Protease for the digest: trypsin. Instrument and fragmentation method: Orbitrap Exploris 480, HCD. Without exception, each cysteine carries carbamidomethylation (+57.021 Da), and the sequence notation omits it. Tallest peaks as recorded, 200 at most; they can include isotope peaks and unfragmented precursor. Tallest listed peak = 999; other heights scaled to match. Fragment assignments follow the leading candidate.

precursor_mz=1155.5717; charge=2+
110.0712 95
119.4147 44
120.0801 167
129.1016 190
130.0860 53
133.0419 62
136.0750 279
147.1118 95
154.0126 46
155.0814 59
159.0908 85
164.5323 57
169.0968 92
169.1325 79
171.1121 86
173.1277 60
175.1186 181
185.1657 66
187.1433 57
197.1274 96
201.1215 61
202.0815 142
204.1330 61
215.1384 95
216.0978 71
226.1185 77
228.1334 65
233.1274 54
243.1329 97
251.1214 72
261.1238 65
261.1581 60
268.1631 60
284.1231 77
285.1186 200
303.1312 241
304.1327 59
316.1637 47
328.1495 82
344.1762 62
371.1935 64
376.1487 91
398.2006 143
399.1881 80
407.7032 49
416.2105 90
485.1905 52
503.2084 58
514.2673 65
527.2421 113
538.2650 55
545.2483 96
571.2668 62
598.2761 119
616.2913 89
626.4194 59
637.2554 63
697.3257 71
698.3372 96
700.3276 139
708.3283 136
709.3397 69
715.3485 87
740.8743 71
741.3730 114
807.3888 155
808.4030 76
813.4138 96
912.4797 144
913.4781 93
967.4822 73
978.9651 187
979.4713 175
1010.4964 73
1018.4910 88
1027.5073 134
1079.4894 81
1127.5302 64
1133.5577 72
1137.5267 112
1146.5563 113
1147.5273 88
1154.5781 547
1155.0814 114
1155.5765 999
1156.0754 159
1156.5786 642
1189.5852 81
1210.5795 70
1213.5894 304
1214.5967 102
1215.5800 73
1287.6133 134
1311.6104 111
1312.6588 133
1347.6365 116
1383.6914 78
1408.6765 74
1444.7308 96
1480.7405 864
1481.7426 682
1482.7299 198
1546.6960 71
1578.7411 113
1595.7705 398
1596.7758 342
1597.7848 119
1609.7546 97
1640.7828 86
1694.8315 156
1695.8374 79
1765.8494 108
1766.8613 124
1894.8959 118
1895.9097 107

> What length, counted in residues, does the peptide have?
Residues: 21.

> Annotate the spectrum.
  175.1186 y(1)+
  700.3276 y(6)+
  813.4138 y(7)+
  912.4797 y(8)+
  1027.5073 y(9)+
  1213.5894 y(10)+
  1312.6588 y(11)+
  1383.6914 y(12)+
  1480.7405 y(13)+
  740.8743 y(13)++
  1595.7705 y(14)+
  1694.8315 y(15)+
  1765.8494 y(16)+
  1894.8959 y(17)+
  202.0815 b(2)+
  303.1312 b(3)+
  416.2105 b(4)+
  545.2483 b(5)+
  616.2913 b(6)+
  715.3485 b(7)+
  1010.4964 y(9)-NH3+
  1578.7411 y(14)-NH3+
  285.1186 b(3)-H2O+
  398.2006 b(4)-H2O+
  399.1881 b(4)-NH3+
  527.2421 b(5)-H2O+
  598.2761 b(6)-H2O+
  698.3372 b(7)-NH3+
  1146.5563 p-H2O++
  169.0968 internal-PA
  171.1121 internal-AV
  173.1277 internal-IS-CO
  187.1433 internal-TI-CO
  197.1274 internal-TI-H2O
  201.1215 internal-IS
  215.1384 internal-TI
  216.0978 internal-NT
  243.1329 internal-IE
  268.1631 internal-PAV
  284.1231 internal-DPA
  344.1762 internal-TIE
  110.0712 imm(H)
  159.0908 imm(W)
  304.1327 b(3)+ isotope
  741.3730 y(13)++ isotope
  913.4781 y(8)+ isotope
  1214.5967 y(10)+ isotope
  1481.7426 y(13)+ isotope
  1596.7758 y(14)+ isotope
  1597.7848 y(14)+ 2nd isotope
  1695.8374 y(15)+ isotope
  1766.8613 y(16)+ isotope
  1895.9097 y(17)+ isotope

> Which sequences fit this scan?
SNTIEAVDPAVWDVISHETAR
Estimated confidence: 99%